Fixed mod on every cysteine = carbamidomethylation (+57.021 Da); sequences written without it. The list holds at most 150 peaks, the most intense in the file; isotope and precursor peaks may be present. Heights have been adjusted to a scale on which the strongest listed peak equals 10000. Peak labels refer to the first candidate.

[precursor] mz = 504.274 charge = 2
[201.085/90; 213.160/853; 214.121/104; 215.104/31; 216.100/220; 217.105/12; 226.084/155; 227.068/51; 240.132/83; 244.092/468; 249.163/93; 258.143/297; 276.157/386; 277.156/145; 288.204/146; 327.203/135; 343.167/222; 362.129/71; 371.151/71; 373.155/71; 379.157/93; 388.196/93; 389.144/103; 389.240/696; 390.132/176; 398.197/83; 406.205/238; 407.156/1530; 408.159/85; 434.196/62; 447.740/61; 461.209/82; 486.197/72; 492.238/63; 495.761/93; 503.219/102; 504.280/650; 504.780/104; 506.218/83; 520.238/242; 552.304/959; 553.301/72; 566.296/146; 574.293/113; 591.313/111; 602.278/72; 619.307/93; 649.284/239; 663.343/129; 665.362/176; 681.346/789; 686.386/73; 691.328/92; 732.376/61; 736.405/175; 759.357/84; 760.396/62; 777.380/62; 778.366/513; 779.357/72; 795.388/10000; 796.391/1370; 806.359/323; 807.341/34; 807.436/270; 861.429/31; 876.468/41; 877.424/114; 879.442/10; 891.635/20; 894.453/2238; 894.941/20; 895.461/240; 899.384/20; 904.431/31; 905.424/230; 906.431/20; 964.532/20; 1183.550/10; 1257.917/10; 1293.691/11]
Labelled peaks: y2 +EK 276.157; y3 +L 389.240; y4 +Y 552.304; y5 +E 681.346; y6 +N 795.388; y6 2+ 398.197; y7 +V 894.453; b2 +LV 213.160; b3 +N 327.203; b5 +EY 619.307; b7 +LE 861.429; y2-H2O 258.143; y5-H2O 663.343; y6-H2O 777.380; y6-NH3 778.366; y7-NH3 877.424; b5-NH3 602.278; a5 591.313; precursor-NH3 2+ 495.761; int VN 214.121; int NE-CO 216.100; int NE-H2O 226.084; int NE 244.092; int YL 277.156; int NEY-H2O 389.144; int NEY 407.156; int NEYL 520.238; int NE-CO isotope 217.105; int NEY isotope 408.159; y6 isotope 796.391; y7 isotope 895.461
ID: LVNEYLEK
Confidence: very high, 99%
Runners-up: none
Formula: C46H74N10O15 | Share of listed intensity explained: 81% | Backbone bonds with an ion: 7 of 7 | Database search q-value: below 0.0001 | Protein's organism: Oncorhynchus mykiss | Residues the ladder does not order: none

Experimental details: Organism(s): Oncorhynchus mykiss. The sample: material: posterior intestinal mucosa; treatment: Yersinia ruckeri biotype 2 (A7959-11) bath exposure; time: 3 days post exposure; extract: FASP tryptic digest. Protease: trypsin. Instrument used: TripleTOF 5600.